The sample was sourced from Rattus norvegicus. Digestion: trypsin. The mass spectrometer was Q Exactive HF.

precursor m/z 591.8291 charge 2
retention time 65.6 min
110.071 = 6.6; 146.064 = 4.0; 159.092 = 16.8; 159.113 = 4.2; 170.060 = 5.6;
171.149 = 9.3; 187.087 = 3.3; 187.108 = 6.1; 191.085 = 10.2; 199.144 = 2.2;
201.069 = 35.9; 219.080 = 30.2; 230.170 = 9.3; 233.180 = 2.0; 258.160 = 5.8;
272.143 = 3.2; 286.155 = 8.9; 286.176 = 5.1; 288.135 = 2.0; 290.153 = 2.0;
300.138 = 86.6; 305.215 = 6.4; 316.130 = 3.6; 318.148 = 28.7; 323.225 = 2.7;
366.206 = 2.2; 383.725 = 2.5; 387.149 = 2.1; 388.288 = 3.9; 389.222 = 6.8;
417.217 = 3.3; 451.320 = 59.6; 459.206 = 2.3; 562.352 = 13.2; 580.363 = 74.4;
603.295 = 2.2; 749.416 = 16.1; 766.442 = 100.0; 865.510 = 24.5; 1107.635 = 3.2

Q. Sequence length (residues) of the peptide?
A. Residue count: 7.

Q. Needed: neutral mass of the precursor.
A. Neutral mass = 2 × (m/z − 1.00728) = 1181.644 Da.

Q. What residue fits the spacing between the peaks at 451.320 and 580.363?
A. A difference of 129.043 is observed; it matches glutamate (E), residue mass 129.043.

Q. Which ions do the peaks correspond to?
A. 159.092 = imm(W); 159.113 = int SV-CO; 171.149 = int VV-CO; 187.108 = int SV; 191.085 = a2; 199.144 = int VV; 201.069 = b2-H2O; 219.080 = b2; 258.160 = int VW-CO; 286.155 = int VW; 286.176 = int SVV; 288.135 = int WE-CO; 290.153 = a3; 300.138 = b3-H2O; 305.215 = tag ion; 316.130 = int WE; 318.148 = b3; 389.222 = a4; 417.217 = b4; 451.320 = y1; 562.352 = y2-H2O; 580.363 = y2; 603.295 = b5; 749.416 = y3-NH3; 766.442 = y3; 865.510 = y4

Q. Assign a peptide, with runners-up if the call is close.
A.
- MSVVWEK[TMTpro] (prob. 98%)